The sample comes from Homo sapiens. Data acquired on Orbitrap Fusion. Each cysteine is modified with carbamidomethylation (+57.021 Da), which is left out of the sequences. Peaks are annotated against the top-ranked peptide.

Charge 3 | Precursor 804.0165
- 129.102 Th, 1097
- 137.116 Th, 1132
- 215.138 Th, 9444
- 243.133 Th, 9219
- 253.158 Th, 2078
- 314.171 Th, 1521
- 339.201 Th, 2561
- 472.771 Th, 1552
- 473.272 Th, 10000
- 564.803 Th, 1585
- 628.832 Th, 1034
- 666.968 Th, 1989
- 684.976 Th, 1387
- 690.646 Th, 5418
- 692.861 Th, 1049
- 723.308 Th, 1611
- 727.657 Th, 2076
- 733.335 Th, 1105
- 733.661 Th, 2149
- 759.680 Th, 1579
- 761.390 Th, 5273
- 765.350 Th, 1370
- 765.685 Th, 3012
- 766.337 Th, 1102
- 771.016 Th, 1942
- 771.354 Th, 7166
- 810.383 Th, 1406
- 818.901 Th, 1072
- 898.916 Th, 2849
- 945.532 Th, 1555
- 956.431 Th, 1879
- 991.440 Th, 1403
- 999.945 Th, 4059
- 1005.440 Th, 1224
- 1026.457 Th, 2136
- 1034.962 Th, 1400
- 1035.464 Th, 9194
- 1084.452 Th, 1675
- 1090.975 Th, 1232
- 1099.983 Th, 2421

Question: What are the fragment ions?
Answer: 215.138 = a_2, 243.133 = b_2, 253.158 = y_4^2, 314.171 = b_3, 339.201 = y_3, 473.272 = y_8^2, 564.803 = y_10-98^2, 628.832 = y_11-98^2, 692.861 = y_12-98^2, 723.308 = y_18^3, 733.335 = y_12-17^2, 761.390 = y_13-98^2, 771.354 = p-98^3, 810.383 = y_13^2, 818.901 = y_14-98^2, 898.916 = y_15-98^2, 945.532 = y_8, 956.431 = y_16-98^2, 999.945 = y_17-98^2, 1035.464 = y_18-98^2, 1084.452 = y_18^2, 1099.983 = y_19-98^2

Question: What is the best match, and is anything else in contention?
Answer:
* LEASDCDHQQNS(+79.97)PTLER(+10.01)PGR(+10.01) 99%